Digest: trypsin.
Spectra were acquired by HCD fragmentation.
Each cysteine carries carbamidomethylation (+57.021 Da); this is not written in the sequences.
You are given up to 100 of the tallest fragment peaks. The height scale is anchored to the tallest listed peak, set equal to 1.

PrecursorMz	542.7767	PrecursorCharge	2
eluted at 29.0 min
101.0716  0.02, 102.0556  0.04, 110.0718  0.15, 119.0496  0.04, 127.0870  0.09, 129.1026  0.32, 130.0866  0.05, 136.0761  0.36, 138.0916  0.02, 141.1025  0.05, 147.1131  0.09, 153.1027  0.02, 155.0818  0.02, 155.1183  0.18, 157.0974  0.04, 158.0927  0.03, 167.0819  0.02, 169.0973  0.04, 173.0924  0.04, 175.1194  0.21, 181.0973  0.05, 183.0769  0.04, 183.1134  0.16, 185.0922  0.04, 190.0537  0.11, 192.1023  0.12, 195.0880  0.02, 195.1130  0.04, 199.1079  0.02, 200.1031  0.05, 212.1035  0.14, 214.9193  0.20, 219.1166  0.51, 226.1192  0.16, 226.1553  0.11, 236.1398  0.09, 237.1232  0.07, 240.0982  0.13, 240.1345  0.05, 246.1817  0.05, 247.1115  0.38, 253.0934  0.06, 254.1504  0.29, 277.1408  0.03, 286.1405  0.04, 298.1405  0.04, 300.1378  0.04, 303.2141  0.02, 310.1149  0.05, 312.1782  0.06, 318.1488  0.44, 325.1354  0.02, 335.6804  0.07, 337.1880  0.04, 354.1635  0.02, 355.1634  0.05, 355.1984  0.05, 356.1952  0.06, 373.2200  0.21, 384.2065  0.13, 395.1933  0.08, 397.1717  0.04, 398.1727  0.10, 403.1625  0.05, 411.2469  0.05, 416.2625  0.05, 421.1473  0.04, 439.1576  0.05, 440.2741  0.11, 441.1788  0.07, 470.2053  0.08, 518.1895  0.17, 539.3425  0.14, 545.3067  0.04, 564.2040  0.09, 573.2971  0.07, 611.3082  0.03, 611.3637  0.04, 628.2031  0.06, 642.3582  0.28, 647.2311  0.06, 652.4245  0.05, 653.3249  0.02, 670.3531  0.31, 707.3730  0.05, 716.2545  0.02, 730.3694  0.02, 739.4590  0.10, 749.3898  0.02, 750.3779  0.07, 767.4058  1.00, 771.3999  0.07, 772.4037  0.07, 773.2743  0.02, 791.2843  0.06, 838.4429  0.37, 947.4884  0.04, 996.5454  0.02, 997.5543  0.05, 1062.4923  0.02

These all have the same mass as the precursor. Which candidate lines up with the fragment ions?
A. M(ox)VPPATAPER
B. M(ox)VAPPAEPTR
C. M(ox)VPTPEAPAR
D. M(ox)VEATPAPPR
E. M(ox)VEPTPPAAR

B; M(ox)VAPPAEPTR. Ion matches (b and y): 4 for A, 10 for B, 3 for C, 4 for D and 4 for E.

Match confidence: secure, 99%
Fragment assignments:
E immonium	102.0556
y1-17	158.0927
y1	175.1194
b2-64	183.1134
a2	219.1166
b2	247.1115
b3-64	254.1504
int. PAE	298.1405
b3-18	300.1378
b3	318.1488
y6(2+)	335.6804
int. APPA	337.1880
y3-17	356.1952
y3	373.2200
y7(2+)	384.2065
int. PPAE	395.1933
y5	573.2971
y6-17	653.3249
y6	670.3531
y7-18	749.3898
y7-17	750.3779
y7	767.4058
y8	838.4429